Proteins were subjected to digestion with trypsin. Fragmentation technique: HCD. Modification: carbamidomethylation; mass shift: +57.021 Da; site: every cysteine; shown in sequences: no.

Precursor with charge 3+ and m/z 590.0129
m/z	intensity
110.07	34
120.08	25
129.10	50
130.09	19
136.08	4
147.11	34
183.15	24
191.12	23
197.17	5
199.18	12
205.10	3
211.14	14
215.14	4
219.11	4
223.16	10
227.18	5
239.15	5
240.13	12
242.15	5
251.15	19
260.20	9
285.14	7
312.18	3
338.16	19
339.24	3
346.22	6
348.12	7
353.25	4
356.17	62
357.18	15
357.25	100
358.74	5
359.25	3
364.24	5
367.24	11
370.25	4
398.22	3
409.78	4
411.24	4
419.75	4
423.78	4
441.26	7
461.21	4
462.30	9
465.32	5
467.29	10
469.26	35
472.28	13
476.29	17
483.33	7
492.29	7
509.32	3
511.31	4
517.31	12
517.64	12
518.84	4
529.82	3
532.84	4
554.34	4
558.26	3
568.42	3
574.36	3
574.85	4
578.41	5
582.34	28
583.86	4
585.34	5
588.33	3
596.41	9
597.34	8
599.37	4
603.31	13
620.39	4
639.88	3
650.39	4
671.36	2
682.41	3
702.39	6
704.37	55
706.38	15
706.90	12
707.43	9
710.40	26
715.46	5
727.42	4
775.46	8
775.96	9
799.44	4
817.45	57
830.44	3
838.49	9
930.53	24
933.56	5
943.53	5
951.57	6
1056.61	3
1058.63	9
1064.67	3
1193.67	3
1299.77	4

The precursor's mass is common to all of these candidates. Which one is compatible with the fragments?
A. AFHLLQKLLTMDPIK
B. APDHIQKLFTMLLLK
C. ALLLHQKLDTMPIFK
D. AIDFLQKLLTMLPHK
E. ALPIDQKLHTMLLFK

A, sequence AFHLLQKLLTMDPIK.

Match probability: 0.99
Fragment matches: 357.25 = y3, 356.17 = b3, 817.45 = y7, 704.37 = y6, 129.10 = y1-H2O, 469.26 = b4, 147.11 = y1, 110.07 = Imm-H, 582.34 = b5, 710.40 = b6, 120.08 = Imm-F, 930.53 = y8, 183.15 = int. PI-CO, 191.12 = a2, 338.16 = b3-H2O, 251.15 = int. HL, 130.09 = y1-NH3, 476.29 = b8++, 211.14 = int. PI, 603.31 = y5, 472.28 = y4, 199.18 = int. LL-CO, 517.64 = y13+++ 13C, 517.31 = y13+++, 223.16 = int. HL-CO, 467.29 = b8-H2O++, 775.96 = y13++ 13C, 838.49 = b7, 1058.63 = y9, 260.20 = y2, 775.46 = y13++, 348.12 = int. TMD, 441.26 = a4, 483.33 = int. LLQK, 492.29 = int. HLLQ, 285.14 = int. FH, 951.57 = b8, 227.18 = int. LL, 585.34 = y10-NH3++, 242.15 = int. LQ, 933.56 = b8-H2O, 364.24 = int. HLL, 554.34 = a5, 219.11 = b2, 461.21 = int. LTMD, 411.24 = b7-NH3++, 419.75 = b7++, 1299.77 = y11, 799.44 = y7-H2O, 650.39 = y11++, 532.84 = b9++, 370.25 = int. LQK, 215.14 = int. LT, 398.22 = int. FHL, 339.24 = y3-H2O, 529.82 = y9++, 639.88 = b11-H2O++, 682.41 = a6, 1064.67 = b9